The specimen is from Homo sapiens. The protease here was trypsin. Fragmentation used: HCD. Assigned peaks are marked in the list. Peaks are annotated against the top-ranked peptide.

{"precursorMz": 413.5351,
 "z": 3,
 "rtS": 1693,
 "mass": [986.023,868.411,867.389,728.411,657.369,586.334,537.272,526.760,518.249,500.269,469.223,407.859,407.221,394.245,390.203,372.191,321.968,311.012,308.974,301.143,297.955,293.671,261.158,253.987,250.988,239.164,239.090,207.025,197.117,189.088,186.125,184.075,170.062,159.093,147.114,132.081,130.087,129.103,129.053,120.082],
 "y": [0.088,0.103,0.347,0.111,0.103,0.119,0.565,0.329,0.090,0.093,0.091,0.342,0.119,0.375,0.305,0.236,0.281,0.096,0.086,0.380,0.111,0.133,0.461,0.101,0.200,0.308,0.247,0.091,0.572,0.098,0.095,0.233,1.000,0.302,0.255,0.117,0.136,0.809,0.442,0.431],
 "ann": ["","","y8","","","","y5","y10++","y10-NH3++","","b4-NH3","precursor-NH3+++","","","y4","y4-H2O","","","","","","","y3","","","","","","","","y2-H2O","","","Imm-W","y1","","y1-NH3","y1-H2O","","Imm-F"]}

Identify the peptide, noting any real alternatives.
- WGKNSEFEGGK [0.99]

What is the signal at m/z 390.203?
For m/z 390.203, the assignment is y4: the last 4 residues (EGGK), charge 1+.